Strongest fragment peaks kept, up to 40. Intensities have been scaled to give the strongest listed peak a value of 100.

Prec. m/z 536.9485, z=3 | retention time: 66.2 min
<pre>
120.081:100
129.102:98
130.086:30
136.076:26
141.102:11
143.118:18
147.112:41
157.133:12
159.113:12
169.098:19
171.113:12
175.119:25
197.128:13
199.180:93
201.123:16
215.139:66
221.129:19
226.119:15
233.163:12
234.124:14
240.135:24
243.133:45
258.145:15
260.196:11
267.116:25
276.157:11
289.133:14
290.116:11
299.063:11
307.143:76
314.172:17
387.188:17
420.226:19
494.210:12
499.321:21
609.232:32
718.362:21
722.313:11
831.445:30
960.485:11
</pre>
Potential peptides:
  LIFDKENSELIC(cam)K, probability 0.90
Chemical formula: C71H117N17O23S; Order not fixed by the main ion series: L1-L10
Assignments: 120.081 is immonium F | 129.102 is y1-H2O | 199.180 is a2 | 307.143 is y2 | 147.112 is y1 | 130.086 is y1-NH3 | 420.226 is y3 | 289.133 is y2-H2O | 290.116 is y2-NH3

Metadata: The study's record names Candida albicans and Proteus mirabilis HI4320. Conditions of this sample: strain: HI4320; medium: KBM cell culture medium; treatment: none (unconditioned medium); time: 5 h. Proteolytic enzyme: trypsin. The spectra were recorded on Q Exactive HF.